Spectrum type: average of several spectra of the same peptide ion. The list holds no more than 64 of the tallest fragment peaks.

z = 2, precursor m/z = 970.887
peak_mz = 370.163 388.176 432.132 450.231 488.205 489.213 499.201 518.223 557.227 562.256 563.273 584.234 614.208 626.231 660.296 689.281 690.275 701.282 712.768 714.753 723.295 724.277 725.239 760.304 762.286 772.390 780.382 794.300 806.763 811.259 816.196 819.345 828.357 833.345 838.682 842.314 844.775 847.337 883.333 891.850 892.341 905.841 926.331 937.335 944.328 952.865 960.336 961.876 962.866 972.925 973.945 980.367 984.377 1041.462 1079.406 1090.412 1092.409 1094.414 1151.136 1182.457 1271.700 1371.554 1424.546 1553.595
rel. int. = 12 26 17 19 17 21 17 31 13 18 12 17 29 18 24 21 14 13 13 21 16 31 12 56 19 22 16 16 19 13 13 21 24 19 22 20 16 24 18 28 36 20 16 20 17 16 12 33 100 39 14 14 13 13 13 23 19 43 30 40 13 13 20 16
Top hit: GTTQEGDASNEEC[+57.0215]NWSR
How sure: firm, 99%
PTMs: carbamidomethylation on C13
Elemental formula: C75H113N25O34S
Theoretical neutral mass: 1939.7602 Da
Bond coverage: 9 of 16
Order not fixed by the main ion series: G1-T2, T3-Q4, G6-D7, E12-C13, N14-R17
Explained peaks:
| m/z | ion |
|---|---|
| 562.26 | y4+ |
| 980.37 | y7+ |
| 1094.41 | y8+ |
| 1424.55 | y12+ |
| 712.77 | y12++ |
| 1553.60 | y13+ |
| 891.85 | y15++ |
| 388.18 | b4+ |
| 689.28 | b7+ |
| 760.30 | b8+ |
| 847.34 | b9+ |
| 1090.41 | b11+ |
| 833.35 | y6-H2O+ |
| 883.33 | y15-NH3++ |
| 370.16 | b4-H2O+ |
| 499.20 | b5-H2O+ |
| 557.23 | b6-NH3+ |
| 944.33 | b10-NH3+ |
| 819.35 | a9+ |
| 961.88 | prec-H2O++ |
| 690.28 | b7+ iso1 |
| 892.34 | y15++ iso1 |

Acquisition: In terms of species, the sample is from Zea mays. Peptide fragmentation: CID.